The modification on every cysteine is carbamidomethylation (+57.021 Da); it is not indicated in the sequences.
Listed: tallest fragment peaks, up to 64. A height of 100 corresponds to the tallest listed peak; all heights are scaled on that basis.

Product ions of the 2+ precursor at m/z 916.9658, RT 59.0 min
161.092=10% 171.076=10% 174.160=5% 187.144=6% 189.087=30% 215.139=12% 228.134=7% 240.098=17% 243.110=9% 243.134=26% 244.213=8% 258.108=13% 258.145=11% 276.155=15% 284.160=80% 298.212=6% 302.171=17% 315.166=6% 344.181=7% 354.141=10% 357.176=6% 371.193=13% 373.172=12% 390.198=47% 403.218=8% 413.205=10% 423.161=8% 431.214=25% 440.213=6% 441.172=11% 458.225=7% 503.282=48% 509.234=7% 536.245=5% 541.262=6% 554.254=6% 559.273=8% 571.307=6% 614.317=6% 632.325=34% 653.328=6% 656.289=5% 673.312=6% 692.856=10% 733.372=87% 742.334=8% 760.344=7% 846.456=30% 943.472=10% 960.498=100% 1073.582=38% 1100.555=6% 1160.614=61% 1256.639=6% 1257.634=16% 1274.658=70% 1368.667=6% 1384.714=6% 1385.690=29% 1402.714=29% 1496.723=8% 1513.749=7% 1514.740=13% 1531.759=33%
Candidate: STIEQNSINITELNEK
Match confidence: very strong
Alternative assignments: n/a
PTMs: none; Formula: C76H129N21O31; Precursor error: +0.4 ppm; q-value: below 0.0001; Protein: Uncharacterized protein (EHI_025370, C4M324); Organism: Entamoeba histolytica; Measured neutral mass: 1831.917 Da; Residues whose order the peaks leave open: S1-T2, E15-K16
Peak annotations: 276.155: y2; 390.198: y3; 503.282: y4; 632.325: y5; 733.372: y6; 846.456: y7; 960.498: y8; 1073.582: y9; 1160.614: y10; 1274.658: y11; 1402.714: y12; 1531.759: y13; 189.087: b2; 302.171: b3; 431.214: b4; 559.273: b5; 673.312: b6; 760.344: b7; 1100.555: b10; 258.145: y2-H2O; 373.172: y3-NH3; 614.317: y5-H2O; 943.472: y8-NH3; 1256.639: y11-H2O; 1257.634: y11-NH3; 1384.714: y12-H2O; 1385.690: y12-NH3; 692.856: y12-H2O 2+; 1513.749: y13-H2O; 1514.740: y13-NH3; 171.076: b2-H2O; 284.160: b3-H2O; 413.205: b4-H2O; 541.262: b5-H2O; 656.289: b6-NH3; 742.334: b7-H2O; 161.092: a2; 403.218: a4; 187.144: int. TI-CO; 215.139: int. TI; 228.134: int. IN; 240.098: int. EQ-H2O; 243.110: int. QN; 243.134: int. IE; 258.108: int. EQ; 315.166: int. NSI; 344.181: int. TIE; 357.176: int. ELN; 371.193: int. IEQ; 458.225: int. NITE

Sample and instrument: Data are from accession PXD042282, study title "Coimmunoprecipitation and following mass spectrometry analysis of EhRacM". The sample is from Entamoeba histolytica HM-1:IMSS. The sample: strain: HM-1:IMSS; material: trophozoites; genotype: empty vector (pEhEx-HA mock); treatment: DSP crosslinking; medium: BIS medium; extract: anti-HA co-immunoprecipitation eluate. Peptides were generated by digestion with trypsin. These spectra were measured on Orbitrap Fusion Lumos.